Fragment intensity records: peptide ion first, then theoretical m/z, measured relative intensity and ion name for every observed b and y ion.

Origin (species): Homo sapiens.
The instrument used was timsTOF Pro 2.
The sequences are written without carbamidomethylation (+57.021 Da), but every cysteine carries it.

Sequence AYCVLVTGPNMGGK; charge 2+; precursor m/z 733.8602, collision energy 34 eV
395.138:0.81 <b3>
494.207:0.98 <b4>
506.239:0.33 <y5>
603.292:0.64 <y6>
607.291:0.73 <b5>
660.313:0.98 <y7>
706.359:0.77 <b6>
761.361:0.67 <y8>
860.429:0.94 <y9>
973.514:1.00 <y10>
1072.582:0.38 <y11>

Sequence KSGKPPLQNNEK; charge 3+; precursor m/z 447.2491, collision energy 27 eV
470.248:0.85 <y8++>
498.303:0.53 <b5>
504.241:0.70 <y4>
534.296:1.00 <y9++>
597.317:0.86 <b11++>
632.300:0.64 <y5>
842.437:0.49 <y7>
939.489:0.54 <y8>

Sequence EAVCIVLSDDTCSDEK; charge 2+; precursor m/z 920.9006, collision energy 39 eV
300.155:0.35 <b3>
391.182:0.32 <y3>
460.186:0.29 <b4>
478.214:0.41 <y4>
573.270:0.40 <b5>
638.245:0.36 <y5>
672.339:0.40 <b6>
739.293:0.29 <y6>
785.423:0.33 <b7>
854.320:0.31 <y7>
872.455:0.13 <b8>
969.347:0.37 <y8>
987.482:0.08 <b9>
1056.379:0.40 <y9>
1102.509:0.45 <b10>
1169.463:1.00 <y10>
1268.531:0.31 <y11>
1381.615:0.21 <y12>
1541.646:0.28 <y13>

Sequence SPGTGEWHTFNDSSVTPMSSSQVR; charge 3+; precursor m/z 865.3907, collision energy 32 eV
343.161:1.00 <b4>
446.221:0.95 <y8++>
663.342:0.56 <y6>
708.794:0.61 <b13++>
852.363:0.52 <b8>
852.368:0.67 <b16++>
891.435:0.52 <y8>
992.483:0.70 <y9>
1053.447:0.40 <b20++>
1265.615:0.23 <y12>

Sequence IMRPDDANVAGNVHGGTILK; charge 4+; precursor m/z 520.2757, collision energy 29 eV
498.285:0.91 <b4>
533.804:1.00 <y11++>
588.372:0.43 <y6>
613.313:0.41 <b5>
725.430:0.47 <y7>
728.340:0.29 <b6>
799.377:0.57 <b7>
824.499:0.55 <y8>
853.407:0.32 <b17++>
913.420:0.47 <b8>
938.542:0.37 <y9>
1066.600:0.41 <y11>

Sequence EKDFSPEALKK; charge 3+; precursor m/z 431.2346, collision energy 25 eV
343.216:0.60 <y6++>
386.732:0.19 <y7++>
388.292:0.74 <y3>
459.329:0.66 <y4>
588.372:0.55 <y5>
607.272:0.91 <b5>
685.424:1.00 <y6>
904.405:0.57 <b8>

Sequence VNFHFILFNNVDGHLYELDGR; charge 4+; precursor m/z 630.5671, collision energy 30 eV
347.167:0.17 <y3>
498.246:0.66 <b4>
501.754:0.91 <y8++>
530.265:0.75 <y9++>
587.778:1.00 <y10++>
589.294:0.93 <y5>
637.312:0.78 <y11++>
645.314:0.55 <b5>
694.334:0.88 <y12++>
751.355:0.64 <y13++>
752.357:0.57 <y6>
758.398:0.43 <b6>
759.380:0.64 <b13++>
824.889:0.77 <y14++>
865.441:0.75 <y7>
871.482:0.78 <b7>
881.431:0.71 <y15++>
937.973:0.17 <y16++>
1002.500:0.20 <y8>
1018.551:0.46 <b8>
1246.637:0.45 <b10>

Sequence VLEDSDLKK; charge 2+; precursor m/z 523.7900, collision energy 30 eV
388.292:0.49 <y3>
457.229:0.68 <b4>
503.319:0.65 <y4>
590.351:1.00 <y5>
659.288:0.63 <b6>
705.378:0.94 <y6>
834.420:0.94 <y7>
947.504:0.75 <y8>

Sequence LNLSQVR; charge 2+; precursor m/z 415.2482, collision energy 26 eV
274.187:0.32 <y2>
341.218:0.64 <b3>
402.246:0.38 <y3>
489.278:0.36 <y4>
602.362:0.43 <y5>
716.405:1.00 <y6>